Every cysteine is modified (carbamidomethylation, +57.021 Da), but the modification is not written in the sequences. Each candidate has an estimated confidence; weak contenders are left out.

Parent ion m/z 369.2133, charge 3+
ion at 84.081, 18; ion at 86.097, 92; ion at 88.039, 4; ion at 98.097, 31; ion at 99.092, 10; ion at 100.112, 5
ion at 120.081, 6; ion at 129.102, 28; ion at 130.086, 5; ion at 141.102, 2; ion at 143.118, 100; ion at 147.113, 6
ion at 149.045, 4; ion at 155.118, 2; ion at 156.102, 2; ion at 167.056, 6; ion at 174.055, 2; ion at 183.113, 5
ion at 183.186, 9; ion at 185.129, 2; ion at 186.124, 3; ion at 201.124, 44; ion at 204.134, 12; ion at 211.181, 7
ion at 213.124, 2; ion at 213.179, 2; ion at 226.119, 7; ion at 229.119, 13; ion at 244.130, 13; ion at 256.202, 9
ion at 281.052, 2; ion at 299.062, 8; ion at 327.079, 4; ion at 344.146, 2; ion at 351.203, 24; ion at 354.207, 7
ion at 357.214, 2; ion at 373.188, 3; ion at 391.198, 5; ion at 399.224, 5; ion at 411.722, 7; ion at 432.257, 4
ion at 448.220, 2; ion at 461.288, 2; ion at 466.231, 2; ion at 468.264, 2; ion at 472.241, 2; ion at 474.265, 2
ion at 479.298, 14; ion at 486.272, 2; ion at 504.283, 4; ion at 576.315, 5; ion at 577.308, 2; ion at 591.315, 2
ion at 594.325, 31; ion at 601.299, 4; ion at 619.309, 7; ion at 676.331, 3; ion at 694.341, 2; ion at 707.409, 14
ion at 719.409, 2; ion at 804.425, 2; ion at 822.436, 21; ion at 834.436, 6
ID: [Acetyl]-KIN[Deamidated]LMKSTK [95%]
Modifications: acetylation on the N-terminus and deamidation on N3
Monoisotopic mass: 1104.6213 Da
Mass error: -2.9 ppm
Bonds covered: 5 of 8
Measured neutral mass: 1104.618 Da
Stretches of unproven order: M5-T8
What each peak is: 147.113: y1; 594.325: y5; 707.409: y6; 354.207: y6^2; 822.436: y7; 411.722: y7^2; 468.264: y8^2; 399.224: b3; 129.102: y1-H2O; 130.086: y1-NH3; 576.315: y5-H2O; 804.425: y7-H2O; 143.118: a1; 256.202: a2; 201.124: IN[Deamidated]-CO internal; 229.119: IN[Deamidated] internal; 448.220: MKST internal; 84.081: imm. K-NH3; 86.097: imm. L/I; 577.308: y5-H2O isotope

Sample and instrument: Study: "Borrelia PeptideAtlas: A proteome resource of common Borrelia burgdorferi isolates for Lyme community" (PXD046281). Organism: Borreliella burgdorferi. The sample: run type: fraction series; strain: B31-5A4; extract: total proteome, high pH reversed-phase fractionation; fraction: fraction 6.